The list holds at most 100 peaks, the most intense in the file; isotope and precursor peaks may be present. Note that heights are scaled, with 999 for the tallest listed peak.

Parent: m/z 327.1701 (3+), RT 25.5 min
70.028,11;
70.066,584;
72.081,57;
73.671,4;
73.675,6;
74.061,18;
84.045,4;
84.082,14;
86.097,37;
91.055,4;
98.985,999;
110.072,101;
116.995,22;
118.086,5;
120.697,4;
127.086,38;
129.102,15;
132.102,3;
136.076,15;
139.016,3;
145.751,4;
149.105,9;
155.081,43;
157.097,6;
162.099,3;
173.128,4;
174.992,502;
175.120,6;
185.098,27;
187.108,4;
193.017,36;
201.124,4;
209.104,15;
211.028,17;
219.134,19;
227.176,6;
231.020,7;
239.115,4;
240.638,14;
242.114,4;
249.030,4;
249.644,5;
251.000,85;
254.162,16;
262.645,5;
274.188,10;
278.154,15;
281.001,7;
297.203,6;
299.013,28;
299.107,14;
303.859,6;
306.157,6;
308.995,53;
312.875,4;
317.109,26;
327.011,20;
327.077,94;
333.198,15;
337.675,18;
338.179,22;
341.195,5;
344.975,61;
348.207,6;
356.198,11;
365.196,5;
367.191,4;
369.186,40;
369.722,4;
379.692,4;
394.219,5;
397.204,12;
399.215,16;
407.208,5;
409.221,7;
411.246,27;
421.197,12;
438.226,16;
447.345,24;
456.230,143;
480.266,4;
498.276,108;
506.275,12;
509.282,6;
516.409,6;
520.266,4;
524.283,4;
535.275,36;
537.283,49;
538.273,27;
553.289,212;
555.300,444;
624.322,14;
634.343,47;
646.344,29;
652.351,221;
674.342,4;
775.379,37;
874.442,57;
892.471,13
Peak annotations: 118.086 is y(1), 219.134 is y(2), 356.198 is y(3), 524.283 is y(5), 262.645 is y(5) 2+, 892.471 is y(8), 341.195 is b(3), 624.322 is b(6), 201.124 is y(2)-H2O, 338.179 is y(3)-H2O, 409.221 is y(4)-H2O, 506.275 is y(5)-H2O, 874.442 is y(8)-H2O, 438.226 is y(8)-NH3 2+, 157.097 is a(2), 70.066 is immonium P, 72.081 is immonium V, 74.061 is immonium T, 110.072 is immonium H
Ranked matches:
  SPRDPAHTV (confidence 80%)

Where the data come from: Material from Homo sapiens was analysed. Sample details: extract: MHC class I immunoprecipitated peptides. Enzyme: none (no digestion step). Run on orbitrap.